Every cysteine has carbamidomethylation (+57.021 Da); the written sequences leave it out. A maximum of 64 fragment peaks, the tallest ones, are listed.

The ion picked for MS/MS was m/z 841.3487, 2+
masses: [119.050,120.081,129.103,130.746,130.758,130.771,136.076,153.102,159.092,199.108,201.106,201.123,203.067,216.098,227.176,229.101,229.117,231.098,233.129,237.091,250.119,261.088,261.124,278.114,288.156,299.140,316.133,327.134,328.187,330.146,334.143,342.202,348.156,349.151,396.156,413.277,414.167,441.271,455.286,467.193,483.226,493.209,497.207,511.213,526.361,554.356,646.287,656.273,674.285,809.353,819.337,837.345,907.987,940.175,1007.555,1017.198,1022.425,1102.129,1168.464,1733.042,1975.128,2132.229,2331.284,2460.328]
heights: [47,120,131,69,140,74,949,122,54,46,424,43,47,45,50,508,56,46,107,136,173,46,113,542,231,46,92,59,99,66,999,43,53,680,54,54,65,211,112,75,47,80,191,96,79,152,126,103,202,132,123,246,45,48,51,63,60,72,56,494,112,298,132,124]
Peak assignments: {"136.076": "immonium Y", "237.091": "y2", "250.119": "a2", "261.088": "b2-17", "278.114": "b2", "316.133": "y3-18", "330.146": "internal-PYS-18", "334.143": "y3", "348.156": "internal-PYS", "349.151": "b3", "396.156": "internal-YSY-18", "414.167": "internal-YSY", "497.207": "y4", "674.285": "internal-PYSYY", "837.345": "internal-PYSYYY", "1022.425": "b8", "1168.464": "b9-17"}
Proposed peptide: NYAYPYSYYYPMS
Confidence in the match: 0.99
Lower-ranked matches: none
Mods: none; Elemental formula: C82H100N14O23S; Calculated monoisotopic mass: 1680.6806 Da; Error: +1.3 ppm; Intensity explained: 45%; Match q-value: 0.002; Measured neutral mass: 1680.683 Da; Order taken from the database: N1-Y2, Y4-Y8, M12-S13

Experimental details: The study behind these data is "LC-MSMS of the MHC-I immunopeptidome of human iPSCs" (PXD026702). The sample derives from Homo sapiens. No protease was added before measurement. The instrument in this experiment was Q Exactive HF.